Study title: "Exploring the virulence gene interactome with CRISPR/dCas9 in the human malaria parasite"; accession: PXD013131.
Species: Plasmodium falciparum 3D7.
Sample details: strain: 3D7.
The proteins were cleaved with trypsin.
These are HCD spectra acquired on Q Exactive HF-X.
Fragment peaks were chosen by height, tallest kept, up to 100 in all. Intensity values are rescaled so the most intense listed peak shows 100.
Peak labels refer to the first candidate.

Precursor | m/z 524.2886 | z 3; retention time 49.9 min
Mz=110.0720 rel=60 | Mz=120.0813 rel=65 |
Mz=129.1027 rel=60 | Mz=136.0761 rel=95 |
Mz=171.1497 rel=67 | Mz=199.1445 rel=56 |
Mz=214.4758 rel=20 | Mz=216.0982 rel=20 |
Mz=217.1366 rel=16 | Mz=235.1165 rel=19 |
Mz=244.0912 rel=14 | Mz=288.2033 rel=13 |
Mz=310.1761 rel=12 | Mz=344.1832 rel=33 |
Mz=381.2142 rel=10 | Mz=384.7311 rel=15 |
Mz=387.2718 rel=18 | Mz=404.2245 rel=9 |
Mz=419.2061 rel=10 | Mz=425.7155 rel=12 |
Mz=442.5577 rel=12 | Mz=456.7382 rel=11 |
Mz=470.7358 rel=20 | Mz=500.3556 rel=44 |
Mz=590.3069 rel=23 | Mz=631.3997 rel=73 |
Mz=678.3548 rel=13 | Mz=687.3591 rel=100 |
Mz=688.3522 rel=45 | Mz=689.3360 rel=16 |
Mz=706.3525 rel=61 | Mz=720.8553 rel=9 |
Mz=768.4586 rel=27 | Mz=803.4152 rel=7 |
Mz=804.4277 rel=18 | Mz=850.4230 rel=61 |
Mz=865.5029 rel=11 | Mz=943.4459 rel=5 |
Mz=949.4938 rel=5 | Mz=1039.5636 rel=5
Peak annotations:
  288.20 y2
  387.27 y3
  500.36 y4
  631.40 y5
  768.46 y6
  384.73 y6^2
  865.50 y7
  1039.56 y9
  419.21 b3
  706.35 b6
  803.42 b7
  470.74 b8^2
  688.35 b6-H2O
  689.34 b6-NH3
  678.35 a6
  110.07 immonium H
  120.08 immonium F
Sequence: RDFISSPHMIVIR (prob. 0.99)
Modified residues: none; Precursor error: -0.6 ppm; Bonds covered: 8 of 12; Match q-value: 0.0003; Order not shown by the fragments: R1-F3, I12-R13